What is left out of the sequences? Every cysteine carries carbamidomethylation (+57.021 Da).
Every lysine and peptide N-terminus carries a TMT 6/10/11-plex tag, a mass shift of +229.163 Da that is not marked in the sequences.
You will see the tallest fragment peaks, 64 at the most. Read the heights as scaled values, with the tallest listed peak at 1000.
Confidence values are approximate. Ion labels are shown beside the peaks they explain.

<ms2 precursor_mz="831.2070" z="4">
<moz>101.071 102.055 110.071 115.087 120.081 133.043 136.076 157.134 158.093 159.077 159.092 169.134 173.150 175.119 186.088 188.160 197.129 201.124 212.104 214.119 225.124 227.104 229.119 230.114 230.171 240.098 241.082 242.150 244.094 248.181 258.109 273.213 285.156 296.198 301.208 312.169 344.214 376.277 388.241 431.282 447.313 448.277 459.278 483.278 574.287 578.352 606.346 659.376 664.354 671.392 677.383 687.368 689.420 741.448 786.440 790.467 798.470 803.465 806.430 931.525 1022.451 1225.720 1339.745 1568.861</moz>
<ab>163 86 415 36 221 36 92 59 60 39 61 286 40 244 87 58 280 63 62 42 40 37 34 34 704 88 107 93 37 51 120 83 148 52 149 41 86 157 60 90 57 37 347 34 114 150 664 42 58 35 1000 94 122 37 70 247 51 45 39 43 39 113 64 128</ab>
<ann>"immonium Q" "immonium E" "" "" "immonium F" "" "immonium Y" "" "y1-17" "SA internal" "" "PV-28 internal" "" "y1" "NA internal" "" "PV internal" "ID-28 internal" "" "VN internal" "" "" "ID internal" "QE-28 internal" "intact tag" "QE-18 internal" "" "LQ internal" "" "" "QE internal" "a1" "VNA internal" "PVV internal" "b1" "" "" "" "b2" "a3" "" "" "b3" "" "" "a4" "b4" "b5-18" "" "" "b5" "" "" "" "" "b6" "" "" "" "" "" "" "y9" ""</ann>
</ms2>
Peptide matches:
1. ASAFALQEQPVVNAVIDDTTKEVVYR - high
PTMs: only the fixed ones; Molecular formula: C143[13C]8H243N35[15N]2O46; Matched intensity: 71%; Cleavages seen: 8 of 25; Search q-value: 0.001; Organism: Homo sapiens

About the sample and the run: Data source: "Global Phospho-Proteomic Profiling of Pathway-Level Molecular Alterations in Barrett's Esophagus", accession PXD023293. Material from Homo sapiens was analysed. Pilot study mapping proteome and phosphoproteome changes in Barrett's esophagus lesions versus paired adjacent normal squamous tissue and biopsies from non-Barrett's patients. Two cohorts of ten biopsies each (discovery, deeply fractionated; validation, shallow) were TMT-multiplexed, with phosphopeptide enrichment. Conditions of this sample: material: esophageal biopsy; multiplexed: Barrett's esophagus, paired adjacent normal and non-Barrett's control biopsies. Protein digestion was performed with trypsin. Measurements were performed with Q Exactive HF-X as the instrument. Processing: isotope clusters collapsed and converted to charge 1; other peaks left as measured.